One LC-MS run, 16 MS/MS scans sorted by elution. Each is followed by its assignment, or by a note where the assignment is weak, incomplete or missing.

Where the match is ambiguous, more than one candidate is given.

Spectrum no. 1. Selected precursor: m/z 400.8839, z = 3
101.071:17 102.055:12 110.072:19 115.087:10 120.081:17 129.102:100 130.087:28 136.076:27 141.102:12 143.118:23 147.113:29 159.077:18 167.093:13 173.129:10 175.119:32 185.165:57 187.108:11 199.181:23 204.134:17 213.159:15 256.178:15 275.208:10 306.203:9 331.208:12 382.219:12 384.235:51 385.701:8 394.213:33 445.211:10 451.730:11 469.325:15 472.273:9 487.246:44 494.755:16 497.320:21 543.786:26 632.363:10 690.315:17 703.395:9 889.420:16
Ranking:
  VLVAQH(cam)DAYK, probability 25%
  VLVAQHD(cam)AYK, probability 15%
  something unlisted, probability 60%
Localization is not certain.
Marked peaks, taking the likeliest candidate:
101.071: immonium Q
110.072: immonium H
129.102: y1-H2O
130.087: y1-NH3
136.076: immonium Y
147.113: y1
185.165: a2
213.159: b2
445.211: y7^2
494.755: y8^2
690.315: y5
889.420: y7

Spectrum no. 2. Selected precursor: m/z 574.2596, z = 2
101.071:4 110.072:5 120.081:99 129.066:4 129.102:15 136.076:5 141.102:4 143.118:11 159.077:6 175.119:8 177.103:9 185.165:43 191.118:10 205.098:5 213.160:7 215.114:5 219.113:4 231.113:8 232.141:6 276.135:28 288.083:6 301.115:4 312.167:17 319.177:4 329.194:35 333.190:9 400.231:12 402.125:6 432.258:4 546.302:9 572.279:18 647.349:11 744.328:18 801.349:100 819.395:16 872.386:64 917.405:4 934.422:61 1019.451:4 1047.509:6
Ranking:
  (cam)-ADGGSERADGR, probability 60%
  ADGGSERAD(cam)GR, probability 20%
  something unlisted, probability 20%
Localization is not certain.
Marked peaks, taking the likeliest candidate:
101.071: a1
129.066: b1
175.119: y1
215.114: y2-NH3
232.141: y2
301.115: b3
801.349: b8
1019.451: y10

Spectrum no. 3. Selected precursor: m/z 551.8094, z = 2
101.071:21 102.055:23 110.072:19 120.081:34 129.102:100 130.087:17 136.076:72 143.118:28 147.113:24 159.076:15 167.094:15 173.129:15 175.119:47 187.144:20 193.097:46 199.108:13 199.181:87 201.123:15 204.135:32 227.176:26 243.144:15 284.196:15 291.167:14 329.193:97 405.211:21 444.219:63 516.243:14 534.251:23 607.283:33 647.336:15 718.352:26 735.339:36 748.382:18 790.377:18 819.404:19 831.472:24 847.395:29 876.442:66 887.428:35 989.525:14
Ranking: unidentified

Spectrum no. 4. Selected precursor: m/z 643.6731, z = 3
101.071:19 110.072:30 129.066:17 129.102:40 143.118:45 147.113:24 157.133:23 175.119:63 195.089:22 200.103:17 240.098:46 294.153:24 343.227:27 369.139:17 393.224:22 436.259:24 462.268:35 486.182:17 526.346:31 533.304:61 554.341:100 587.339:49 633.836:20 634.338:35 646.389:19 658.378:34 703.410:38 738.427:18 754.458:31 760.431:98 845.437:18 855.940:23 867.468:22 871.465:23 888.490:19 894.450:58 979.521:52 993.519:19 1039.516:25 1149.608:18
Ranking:
  VRGLGAPSEGDQGGLASTVR as its M+2 isotope, probability 99%
Modifications: none
Marked peaks:
101.071: immonium Q
175.119: y1
462.268: y4
486.182: int PSEGD
526.346: a6
533.304: y5
554.341: b6
646.389: y6
703.410: y7
738.427: b8
760.431: y8
867.468: b9
871.465: y9-NH3
888.490: y9
1039.516: b11

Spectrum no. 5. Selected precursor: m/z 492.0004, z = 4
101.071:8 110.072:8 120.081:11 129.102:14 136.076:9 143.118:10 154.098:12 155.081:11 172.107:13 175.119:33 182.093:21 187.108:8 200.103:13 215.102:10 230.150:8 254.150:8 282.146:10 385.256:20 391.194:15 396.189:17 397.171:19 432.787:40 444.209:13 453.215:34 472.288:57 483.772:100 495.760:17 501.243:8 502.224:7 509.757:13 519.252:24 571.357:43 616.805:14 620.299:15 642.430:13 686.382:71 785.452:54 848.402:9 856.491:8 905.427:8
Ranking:
  (cam)-THGIHTSNIVDLTQTDR, probability 40%
  THGIH(cam)TSNIVDLTQTDR, probability 15%
  TH(cam)GIHTSNIVDLTQTDR, probability 15%
  something unlisted, probability 30%
Localization is not certain.
Marked peaks, taking the likeliest candidate:
101.071: immonium Q
110.072: immonium H
175.119: y1
391.194: y3
444.209: b8-H2O^2
453.215: b8^2
501.243: y4-H2O
502.224: y4-NH3
509.757: b9^2
519.252: y4
616.805: b11^2
620.299: y5
905.427: b8

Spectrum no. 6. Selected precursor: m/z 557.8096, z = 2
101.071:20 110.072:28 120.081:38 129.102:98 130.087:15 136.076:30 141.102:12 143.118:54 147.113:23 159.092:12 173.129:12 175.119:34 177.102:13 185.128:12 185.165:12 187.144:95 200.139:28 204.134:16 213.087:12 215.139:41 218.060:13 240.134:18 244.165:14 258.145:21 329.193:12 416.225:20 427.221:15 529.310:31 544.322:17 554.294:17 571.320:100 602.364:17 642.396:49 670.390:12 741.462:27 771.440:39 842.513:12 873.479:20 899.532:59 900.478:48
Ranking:
  TLETVPLE(cam)R, probability 70%
  something unlisted, probability 30%
Marked peaks:
175.119: y1
187.144: a2
215.139: b2
427.221: b4-H2O
554.294: y4-NH3
571.320: y4
670.390: y5
771.440: y6
900.478: y7

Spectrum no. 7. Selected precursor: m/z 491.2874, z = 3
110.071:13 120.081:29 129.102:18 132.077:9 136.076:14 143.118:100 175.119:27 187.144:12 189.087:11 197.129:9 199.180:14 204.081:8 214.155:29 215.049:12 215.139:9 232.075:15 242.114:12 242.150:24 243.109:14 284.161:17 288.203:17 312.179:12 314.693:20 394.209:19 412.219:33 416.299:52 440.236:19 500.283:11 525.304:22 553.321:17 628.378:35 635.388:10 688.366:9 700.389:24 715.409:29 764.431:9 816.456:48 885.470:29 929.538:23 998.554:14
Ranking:
  (cam)-IASTILTSPDLRK, probability 70%
  something unlisted, probability 30%
Marked peaks:
129.102: y1-H2O
143.118: a1
187.144: int TI-CO
189.087: int ST
197.129: int TI-H2O
214.155: a2
215.139: int TI
242.150: b2
314.693: y5^2
412.219: b4-H2O
416.299: y3
525.304: b5-H2O
628.378: y5
715.409: y6
816.456: y7
929.538: y8

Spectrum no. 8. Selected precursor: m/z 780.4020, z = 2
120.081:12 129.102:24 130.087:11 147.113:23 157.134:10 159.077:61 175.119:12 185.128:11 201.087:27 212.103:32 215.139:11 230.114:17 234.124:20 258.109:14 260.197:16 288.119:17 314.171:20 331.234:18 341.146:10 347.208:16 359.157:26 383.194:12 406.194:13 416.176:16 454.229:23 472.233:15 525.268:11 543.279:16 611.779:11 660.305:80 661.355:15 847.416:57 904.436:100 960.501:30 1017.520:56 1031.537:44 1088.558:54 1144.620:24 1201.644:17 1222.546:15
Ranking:
  ASAELALGE(cam)NSEALK, probability 70%
  something unlisted, probability 30%
Marked peaks:
129.102: y1-H2O
130.087: y1-NH3
147.113: y1
157.134: int LA-CO
159.077: b2
185.128: int LA
201.087: int AE
212.103: b3-H2O
230.114: b3
260.197: y2
288.119: int SAE
314.171: int AEL
331.234: y3
341.146: b4-H2O
359.157: b4
454.229: b5-H2O
525.268: b6-H2O
543.279: b6
661.355: y6
847.416: y7
904.436: y8
1017.520: y9
1088.558: y10
1201.644: y11

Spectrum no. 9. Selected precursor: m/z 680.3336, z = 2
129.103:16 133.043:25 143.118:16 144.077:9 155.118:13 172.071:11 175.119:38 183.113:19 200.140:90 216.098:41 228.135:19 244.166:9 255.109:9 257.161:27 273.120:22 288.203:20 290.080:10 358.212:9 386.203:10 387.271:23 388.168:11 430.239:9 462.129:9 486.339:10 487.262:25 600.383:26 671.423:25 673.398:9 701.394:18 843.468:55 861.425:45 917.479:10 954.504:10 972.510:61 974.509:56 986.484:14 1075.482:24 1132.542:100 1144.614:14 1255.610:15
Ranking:
  NLC(cam)ED(cam)ANVVLR, probability 40%
  something unlisted, probability 60%
Marked peaks:
133.043: immonium C(cam)
175.119: y1
200.140: a2
228.135: b2
288.203: y2
290.080: int C(cam)E
387.271: y3
388.168: b3
462.129: int C(cam)ED(cam)
486.339: y4
600.383: y5
671.423: y6
843.468: y7
954.504: y8-H2O
972.510: y8
1132.542: y9

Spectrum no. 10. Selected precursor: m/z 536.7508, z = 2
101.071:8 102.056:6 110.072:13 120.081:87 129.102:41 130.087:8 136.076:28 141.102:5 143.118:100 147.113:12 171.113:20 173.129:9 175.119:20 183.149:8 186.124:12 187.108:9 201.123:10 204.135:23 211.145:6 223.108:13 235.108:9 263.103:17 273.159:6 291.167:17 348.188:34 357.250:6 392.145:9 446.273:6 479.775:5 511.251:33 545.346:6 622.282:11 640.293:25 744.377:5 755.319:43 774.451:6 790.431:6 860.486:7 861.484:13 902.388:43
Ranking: no peptide assigned

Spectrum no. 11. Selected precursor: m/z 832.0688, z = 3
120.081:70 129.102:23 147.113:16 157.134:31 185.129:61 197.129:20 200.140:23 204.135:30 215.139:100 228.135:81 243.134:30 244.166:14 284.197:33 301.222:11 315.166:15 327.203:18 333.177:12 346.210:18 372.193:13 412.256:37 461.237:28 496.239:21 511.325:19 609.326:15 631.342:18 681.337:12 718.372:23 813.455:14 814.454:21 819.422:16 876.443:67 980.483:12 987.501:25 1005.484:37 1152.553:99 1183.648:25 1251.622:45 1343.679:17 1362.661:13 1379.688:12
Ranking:
  EIFGSGTAC(cam)QVC(cam)PVHQILYEGK as its M+1 isotope, probability 90%
Modifications: carbamidomethylation on C9 and carbamidomethylation on C12
Marked peaks:
120.081: immonium F
129.102: y1-H2O
147.113: y1
204.135: y2
215.139: a2
243.134: b2
315.166: y3-H2O
333.177: y3
372.193: b3-H2O
496.239: y4
609.326: y5
980.483: y17^2
1183.648: y10
1343.679: y11

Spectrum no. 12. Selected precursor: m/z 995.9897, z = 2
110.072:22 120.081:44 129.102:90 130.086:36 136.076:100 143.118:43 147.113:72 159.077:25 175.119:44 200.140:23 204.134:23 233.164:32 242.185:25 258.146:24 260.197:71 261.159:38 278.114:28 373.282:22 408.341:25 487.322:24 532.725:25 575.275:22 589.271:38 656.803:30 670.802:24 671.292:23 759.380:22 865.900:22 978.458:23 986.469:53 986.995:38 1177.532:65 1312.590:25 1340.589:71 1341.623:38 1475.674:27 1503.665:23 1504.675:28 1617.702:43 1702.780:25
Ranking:
  LFEC(cam)DRDQLYYNLLK as its M+1 isotope, probability 99%
Modifications: carbamidomethylation on C4
Marked peaks:
120.081: immonium F
129.102: y1-H2O
130.086: y1-NH3
136.076: immonium Y
147.113: y1
233.164: a2
242.185: y2-H2O
260.197: y2
261.159: b2
278.114: int YN
373.282: y3
487.322: y4
532.725: b8^2
589.271: b9^2
670.802: b10^2
865.900: b13^2
986.469: p-H2O^2
986.995: p-NH3^2
1177.532: b9
1340.589: b10
1503.665: b11
1504.675: b11+i
1617.702: b12

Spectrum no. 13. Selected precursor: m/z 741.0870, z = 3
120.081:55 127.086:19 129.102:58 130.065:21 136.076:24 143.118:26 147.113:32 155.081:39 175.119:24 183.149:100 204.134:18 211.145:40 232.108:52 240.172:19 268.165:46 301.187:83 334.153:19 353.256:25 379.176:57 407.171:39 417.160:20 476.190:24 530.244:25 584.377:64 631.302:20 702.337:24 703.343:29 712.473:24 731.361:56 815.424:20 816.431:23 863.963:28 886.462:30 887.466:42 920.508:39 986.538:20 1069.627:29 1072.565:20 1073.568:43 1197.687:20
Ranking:
  IGPILDTEALQEEVKPVLQK as its M+1 isotope, probability 90%
Modifications: none
Marked peaks:
129.102: y1-H2O
143.118: a2
147.113: y1
240.172: a3
268.165: b3
417.160: int DTEA
584.377: y5
712.473: y6
863.963: y15^2
920.508: y16^2
1069.627: y9
1197.687: y10

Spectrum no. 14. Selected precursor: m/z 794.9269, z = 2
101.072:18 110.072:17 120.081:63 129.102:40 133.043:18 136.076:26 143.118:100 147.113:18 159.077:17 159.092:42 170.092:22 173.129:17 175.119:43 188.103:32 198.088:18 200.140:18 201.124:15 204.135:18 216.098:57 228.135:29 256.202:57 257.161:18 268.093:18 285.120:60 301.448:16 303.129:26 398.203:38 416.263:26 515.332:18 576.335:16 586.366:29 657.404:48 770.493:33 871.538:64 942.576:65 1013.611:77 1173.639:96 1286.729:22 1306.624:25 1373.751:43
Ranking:
  (cam)-SASLC(cam)AATLAAVLQR, probability 70%
  something unlisted, probability 30%
Marked peaks:
101.072: immonium Q
133.043: immonium C(cam)
159.077: int AS
173.129: int SL-CO
175.119: y1
188.103: a2
198.088: b2-H2O
201.124: int SL
216.098: b2
285.120: b3-H2O
303.129: b3
398.203: b4-H2O
416.263: y3
515.332: y4
586.366: y5
657.404: y6
770.493: y7
871.538: y8
942.576: y9
1013.611: y10
1173.639: y11
1286.729: y12
1373.751: y13

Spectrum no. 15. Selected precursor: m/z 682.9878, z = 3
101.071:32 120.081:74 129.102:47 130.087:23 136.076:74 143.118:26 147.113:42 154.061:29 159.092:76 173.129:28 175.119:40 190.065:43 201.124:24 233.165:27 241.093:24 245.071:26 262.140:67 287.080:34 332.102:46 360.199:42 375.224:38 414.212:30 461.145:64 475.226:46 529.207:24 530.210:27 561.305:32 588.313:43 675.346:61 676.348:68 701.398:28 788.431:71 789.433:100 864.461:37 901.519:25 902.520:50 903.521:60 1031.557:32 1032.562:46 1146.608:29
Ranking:
  FIQYDDNTWYLIN(deam)GQR, probability 90%
Modifications: deamidation on N13
Marked peaks:
101.071: immonium Q
120.081: immonium F
136.076: immonium Y
159.092: immonium W
175.119: y1
233.165: a2
360.199: y3
475.226: y4
588.313: y5
701.398: y6
864.461: y7

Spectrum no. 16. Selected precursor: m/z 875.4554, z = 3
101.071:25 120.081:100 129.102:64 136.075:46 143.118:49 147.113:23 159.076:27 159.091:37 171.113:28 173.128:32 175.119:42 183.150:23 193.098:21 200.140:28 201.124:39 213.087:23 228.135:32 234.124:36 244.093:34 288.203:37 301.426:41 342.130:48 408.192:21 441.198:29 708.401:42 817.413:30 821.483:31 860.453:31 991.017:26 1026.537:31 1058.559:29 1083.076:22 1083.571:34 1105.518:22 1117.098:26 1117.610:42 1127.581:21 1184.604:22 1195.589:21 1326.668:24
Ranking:
  EETVLATIQALQTASHLSQQADLR as its M+1 isotope, probability 85%
  something unlisted, probability 15%
Modifications: none
Marked peaks:
101.071: immonium Q
175.119: y1
288.203: y2
342.130: b3-H2O
441.198: b4-H2O
817.413: y7
991.017: y18^2
1026.537: y19^2
1083.076: y20^2
1083.571: y20^2+i
1326.668: y12

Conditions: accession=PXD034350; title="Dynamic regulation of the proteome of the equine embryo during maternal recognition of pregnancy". The sample derives from Equus caballus. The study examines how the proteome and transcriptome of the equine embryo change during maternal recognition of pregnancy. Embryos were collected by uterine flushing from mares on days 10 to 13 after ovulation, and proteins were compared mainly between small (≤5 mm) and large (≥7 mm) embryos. Experimental condition: material: embryo (conceptus). Cleavage enzyme: trypsin. Mass spectrometer: Q Exactive HF. Fragmentation method: HCD.